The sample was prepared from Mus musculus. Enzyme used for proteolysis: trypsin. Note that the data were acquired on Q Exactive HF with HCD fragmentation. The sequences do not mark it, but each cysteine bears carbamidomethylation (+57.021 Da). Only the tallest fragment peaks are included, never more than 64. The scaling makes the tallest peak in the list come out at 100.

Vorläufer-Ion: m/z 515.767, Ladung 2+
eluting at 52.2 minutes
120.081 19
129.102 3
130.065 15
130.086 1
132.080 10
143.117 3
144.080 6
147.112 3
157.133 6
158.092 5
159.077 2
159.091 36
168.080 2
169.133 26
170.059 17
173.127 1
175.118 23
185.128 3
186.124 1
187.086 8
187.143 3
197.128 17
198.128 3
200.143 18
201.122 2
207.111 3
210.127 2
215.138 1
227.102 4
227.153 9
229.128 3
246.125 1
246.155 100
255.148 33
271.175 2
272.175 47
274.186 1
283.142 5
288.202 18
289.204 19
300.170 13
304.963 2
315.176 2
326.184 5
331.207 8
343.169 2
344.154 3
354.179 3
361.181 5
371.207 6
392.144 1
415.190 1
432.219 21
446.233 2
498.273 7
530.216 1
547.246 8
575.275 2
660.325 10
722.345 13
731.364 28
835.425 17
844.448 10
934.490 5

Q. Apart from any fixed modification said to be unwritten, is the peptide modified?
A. Yes, the following: deamidation on N7.

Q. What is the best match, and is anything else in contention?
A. WLAIDAN[+0.9840]AR
Match confidence: firm

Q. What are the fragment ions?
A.
- 175.118: y1
- 246.155: y2
- 361.181: y3
- 432.219: y4
- 547.246: y5
- 660.325: y6
- 731.364: y7
- 844.448: y8
- 300.170: b2
- 371.207: b3
- 158.092: y1-17
- 229.128: y2-17
- 343.169: y3-18
- 344.154: y3-17
- 415.190: y4-17
- 530.216: y5-17
- 272.175: a2
- 157.133: LA-28 internal
- 185.128: LA internal
- 159.091: Imm-W

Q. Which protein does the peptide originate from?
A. Importin subunit beta-1 (Kpnb1, P70168), residues 80 to 88.

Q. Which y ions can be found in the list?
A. y1, y2, y3, y4, y5, y6, y7 and y8.